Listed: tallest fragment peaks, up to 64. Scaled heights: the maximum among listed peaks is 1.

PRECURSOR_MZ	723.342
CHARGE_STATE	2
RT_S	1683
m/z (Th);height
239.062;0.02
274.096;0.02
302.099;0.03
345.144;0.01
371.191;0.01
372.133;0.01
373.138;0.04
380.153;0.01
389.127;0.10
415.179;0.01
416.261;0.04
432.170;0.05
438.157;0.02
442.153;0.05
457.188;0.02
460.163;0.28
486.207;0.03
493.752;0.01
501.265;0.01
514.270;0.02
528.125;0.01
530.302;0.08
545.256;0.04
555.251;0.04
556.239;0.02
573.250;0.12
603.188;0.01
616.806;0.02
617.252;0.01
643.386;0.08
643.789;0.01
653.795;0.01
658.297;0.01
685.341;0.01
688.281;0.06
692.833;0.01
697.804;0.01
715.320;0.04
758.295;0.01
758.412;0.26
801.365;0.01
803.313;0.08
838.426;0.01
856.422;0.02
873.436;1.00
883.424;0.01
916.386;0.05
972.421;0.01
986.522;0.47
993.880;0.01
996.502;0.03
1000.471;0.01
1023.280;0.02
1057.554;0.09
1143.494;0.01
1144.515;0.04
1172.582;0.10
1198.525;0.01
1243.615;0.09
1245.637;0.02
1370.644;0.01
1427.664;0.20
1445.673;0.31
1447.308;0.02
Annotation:
416.26 y3
530.30 y4
643.39 y5
758.41 y6
873.44 y7
986.52 y8
1057.55 y9
1172.58 y10
1243.62 y11
389.13 b4
460.16 b5
573.25 b6
688.28 b7
803.31 b8
916.39 b9
1143.49 b11
371.19 y6-NH3^2+
856.42 y7-NH3
442.15 b5-H2O
432.17 a5
545.26 a6
1445.67 precursor
302.10 internal DAD
415.18 internal DAID
ID: SDADAIDDLNLQR
Assignment confidence: 99%
Modifications: none
Molecular formula: C58H96N18O25
Explained intensity: 79%
Bond coverage: 10 of 12
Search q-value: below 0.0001
Taxon: Periconia digitata
Observed mass: 1444.669 Da
Stretches of unproven order: S1-D2, Q12-R13

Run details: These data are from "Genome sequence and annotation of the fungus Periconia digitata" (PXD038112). Source organism: Periconia digitata. Experimental condition: strain: Y3 (CNCM I-4278); material: mycelium. Digestion: trypsin. The measurements were made on timsTOF Pro.